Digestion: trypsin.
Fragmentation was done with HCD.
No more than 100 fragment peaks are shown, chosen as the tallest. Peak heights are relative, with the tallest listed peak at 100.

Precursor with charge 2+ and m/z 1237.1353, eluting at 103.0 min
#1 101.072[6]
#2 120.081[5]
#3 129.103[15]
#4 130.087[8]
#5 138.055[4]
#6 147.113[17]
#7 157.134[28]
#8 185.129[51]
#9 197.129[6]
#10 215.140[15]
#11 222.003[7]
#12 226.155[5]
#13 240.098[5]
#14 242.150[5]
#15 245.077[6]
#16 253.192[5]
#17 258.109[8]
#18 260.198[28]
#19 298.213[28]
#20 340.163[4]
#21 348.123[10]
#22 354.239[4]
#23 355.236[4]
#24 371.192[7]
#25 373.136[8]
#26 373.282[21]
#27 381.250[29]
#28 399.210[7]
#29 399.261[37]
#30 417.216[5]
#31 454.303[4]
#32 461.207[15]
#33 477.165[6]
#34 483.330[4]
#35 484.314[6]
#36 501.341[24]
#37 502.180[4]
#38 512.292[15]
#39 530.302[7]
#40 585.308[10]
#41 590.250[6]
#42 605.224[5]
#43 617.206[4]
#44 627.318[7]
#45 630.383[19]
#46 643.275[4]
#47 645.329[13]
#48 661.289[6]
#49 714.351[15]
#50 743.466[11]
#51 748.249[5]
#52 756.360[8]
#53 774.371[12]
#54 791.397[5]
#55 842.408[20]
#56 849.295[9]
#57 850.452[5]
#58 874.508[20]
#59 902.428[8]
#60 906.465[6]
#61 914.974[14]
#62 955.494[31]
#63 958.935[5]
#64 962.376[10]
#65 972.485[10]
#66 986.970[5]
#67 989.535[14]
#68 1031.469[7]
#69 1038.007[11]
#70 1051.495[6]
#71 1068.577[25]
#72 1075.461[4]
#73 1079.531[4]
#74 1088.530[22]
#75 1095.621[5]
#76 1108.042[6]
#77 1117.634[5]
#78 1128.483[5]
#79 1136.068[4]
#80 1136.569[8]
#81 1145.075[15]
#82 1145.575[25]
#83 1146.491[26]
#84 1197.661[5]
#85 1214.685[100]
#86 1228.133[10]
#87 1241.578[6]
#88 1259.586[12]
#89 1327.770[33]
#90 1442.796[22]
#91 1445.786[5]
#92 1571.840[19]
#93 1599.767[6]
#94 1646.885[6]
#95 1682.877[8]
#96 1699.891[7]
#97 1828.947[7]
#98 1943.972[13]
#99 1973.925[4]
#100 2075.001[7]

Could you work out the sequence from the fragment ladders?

The precursor at m/z 1237.1353, charge 2+, has a neutral mass of 2472.256 Da.

y series read C-terminus first; origin at water plus a proton (19.018):
y1 147.113: +128.095 = K
y2 260.198: +113.085 = L/I
y3 373.282: +113.084 = L/I
y4 501.341: +128.059 = Q
y5 630.383: +129.042 = E
y6 743.466: +113.083 = L/I
y7 874.508: +131.042 = M
y8 989.535: +115.027 = D
y9 1117.634: +128.099 = K
y10 1214.685: +97.051 = P
y11 1327.770: +113.085 = L/I
y12 1442.796: +115.026 = D
y13 1571.840: +129.044 = E
y14 1699.891: +128.051 = Q
y15 1828.947: +129.056 = E
y16 1943.972: +115.025 = D
y17 2075.001: +131.029 = M
Beyond the last y ion, up to the whole peptide (MH+): 398.26 = residues left unassigned

With a proton (1.007) as the starting point, the b ladder from the N-terminus reads:
b2 185.129: +184.122 = a gap (could be A + L/I, in either order)
b3 298.213: +113.084 = L/I
b4 399.261: +101.048 = T
b5 530.302: +131.041 = M
b6 645.329: +115.027 = D
b7 774.371: +129.042 = E
b8 902.428: +128.057 = Q
b9 1031.469: +129.041 = E
b10 1146.491: +115.022 = D
b11 1259.586: +113.095 = L/I
b ion 1599.767: +340.181 = residues left unassigned

These singly charged ions give only part of the sequence: (184.122 Da)LTMDEQEDLPKDMLEQLLK. Each L may be isoleucine.

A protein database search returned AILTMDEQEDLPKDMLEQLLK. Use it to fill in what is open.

184.122 = AI (calculated 184.121)
The whole peptide comes to 2472.249 Da, against 2472.256 measured.

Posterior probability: 0.99
Interpreted peaks: imm(Q) 101.07; y1-H2O 129.10; y1-NH3 130.09; y1 147.11; a2 157.13; b2 185.13; int LT-H2O 197.13; int LT 215.14; int PK 226.16; int EQ-H2O 240.10; int QL 242.15; int DE 245.08; int EQ 258.11; y2 260.20; b3 298.21; int TMD 348.12; int QLL 355.24; int LEQ 371.19; int DEQ 373.14; y3 373.28; b4-H2O 381.25; b4 399.26; int LTMD 461.21; int TMDE 477.17; y4-H2O 483.33; y4-NH3 484.31; y4 501.34; int DEQE 502.18; b5-H2O 512.29; b5 530.30; int PKDML 585.31; b6-H2O 627.32; y5 630.38; b6 645.33; int PKDMLE 714.35; y6 743.47; b7-H2O 756.36; b7 774.37; y14 2+ 850.45; y7 874.51; b8 902.43; y15-NH3 2+ 906.47; y15 2+ 914.97; y16 2+ 972.49; b17 2+ 986.97; y8 989.54; b9 1031.47; y17 2+ 1038.01; y18-H2O 2+ 1079.53; y18 2+ 1088.53; y9 1117.63; b10-H2O 1128.48; y19-H2O 2+ 1136.07; y19-NH3 2+ 1136.57; y19 2+ 1145.08; y19 2+ 13C 1145.58; b10 1146.49; y10-NH3 1197.66; y10 1214.69; p-H2O 2+ 1228.13; b11-H2O 1241.58; b11 1259.59; y11 1327.77; y12 1442.80; y13 1571.84; b14 1599.77; y14-NH3 1682.88; y14 1699.89; y15 1828.95; y16 1943.97; y17 2075.00